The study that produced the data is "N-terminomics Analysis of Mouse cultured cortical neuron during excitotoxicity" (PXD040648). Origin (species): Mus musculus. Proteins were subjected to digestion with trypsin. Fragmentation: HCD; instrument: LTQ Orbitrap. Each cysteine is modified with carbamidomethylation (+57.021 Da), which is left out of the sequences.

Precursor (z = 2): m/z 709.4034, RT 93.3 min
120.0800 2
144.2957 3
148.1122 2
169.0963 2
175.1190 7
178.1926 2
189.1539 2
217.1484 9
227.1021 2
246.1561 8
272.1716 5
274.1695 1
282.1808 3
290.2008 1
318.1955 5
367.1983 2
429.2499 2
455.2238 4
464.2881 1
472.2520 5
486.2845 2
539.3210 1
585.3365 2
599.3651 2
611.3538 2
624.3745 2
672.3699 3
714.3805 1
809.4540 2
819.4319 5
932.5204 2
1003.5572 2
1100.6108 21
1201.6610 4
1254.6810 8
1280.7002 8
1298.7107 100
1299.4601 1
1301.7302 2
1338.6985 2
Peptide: [Dimethyl:2H(4)]-SPTPALFSLPEAR, probability 90%
Chemical formula: C65H100[2H]4N16O19
Calculated mass: 1416.7915 Da
Backbone bonds with an ion: 11 of 12
Observed mass: 1416.792 Da
Order not fixed by the main ion series: P10-E11
Peak assignments: 175.1190 is y1, 246.1561 is y2, 472.2520 is y4, 585.3365 is y5, 672.3699 is y6, 819.4319 is y7, 932.5204 is y8, 1003.5572 is y9, 1100.6108 is y10, 1201.6610 is y11, 1298.7107 is y12, 217.1484 is b2, 318.1955 is b3, 486.2845 is b5, 599.3651 is b6, 455.2238 is y4-17, 1280.7002 is y12-18, 189.1539 is a2, 290.2008 is a3, 169.0963 is internal-PA, 227.1021 is internal-PE, 282.1808 is internal-PAL, 367.1983 is internal-PTPA, 429.2499 is internal-PALF, 120.0800 is imm(F)